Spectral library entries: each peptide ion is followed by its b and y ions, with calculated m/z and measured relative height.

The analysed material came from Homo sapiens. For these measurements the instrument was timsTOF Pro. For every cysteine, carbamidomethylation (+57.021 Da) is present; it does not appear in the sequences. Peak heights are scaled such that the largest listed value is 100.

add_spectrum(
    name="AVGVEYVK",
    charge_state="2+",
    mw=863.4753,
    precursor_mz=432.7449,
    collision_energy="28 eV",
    msms=[(409.2445,96.14,"y3"),(538.2872,100.00,"y4"),(637.3555,60.01,"y5"),(694.3770,76.17,"y6"),(793.4454,38.45,"y7")]
)

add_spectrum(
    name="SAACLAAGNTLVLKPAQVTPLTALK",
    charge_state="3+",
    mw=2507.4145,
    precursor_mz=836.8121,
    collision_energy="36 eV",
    msms=[(432.2816,15.44,"y4"),(503.2282,41.60,"b5"),(569.8452,100.00,"y11++"),(574.2654,36.23,"b6"),(633.8926,89.26,"y12++"),(642.4185,38.92,"y6"),(645.3025,22.81,"b7"),(702.3239,70.46,"b8"),(743.4662,75.83,"y7"),(842.5346,44.97,"y8"),(847.0347,69.14,"y16++"),(904.0562,82.57,"y17++"),(917.4146,51.03,"b10"),(932.5670,55.03,"y18++"),(968.0855,100.00,"y19++"),(1003.6041,75.15,"y20++"),(1030.4987,39.60,"b11"),(1041.6302,33.54,"y10"),(1060.1461,65.77,"y21++"),(1129.5670,51.03,"b12"),(1138.6830,8.72,"y11"),(1266.7780,36.23,"y12")]
)

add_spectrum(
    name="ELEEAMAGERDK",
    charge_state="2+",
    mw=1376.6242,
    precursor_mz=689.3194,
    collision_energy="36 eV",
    msms=[(262.1397,70.41,"y2"),(501.2191,39.33,"b4"),(547.2834,43.70,"y4"),(572.2562,32.52,"b5"),(604.3049,100.00,"y5"),(675.3420,52.93,"y6"),(703.2967,30.10,"b6"),(806.3825,22.33,"y7"),(877.4196,70.85,"y8"),(1006.4622,14.07,"y9"),(1135.5048,32.03,"y10")]
)

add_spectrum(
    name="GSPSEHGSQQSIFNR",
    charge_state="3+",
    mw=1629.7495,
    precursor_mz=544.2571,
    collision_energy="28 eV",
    msms=[(436.2303,64.16,"y3"),(549.3143,52.59,"y4"),(587.2916,60.11,"y10++"),(595.2471,39.89,"b6"),(636.3464,61.87,"y5"),(695.3289,76.86,"y12++"),(739.3005,34.11,"b8"),(743.8553,100.00,"y13++"),(764.4050,48.56,"y6"),(787.3713,41.63,"y14++"),(867.3591,26.59,"b9"),(892.4636,36.43,"y7"),(1036.5171,57.81,"y9"),(1082.4497,48.56,"b11")]
)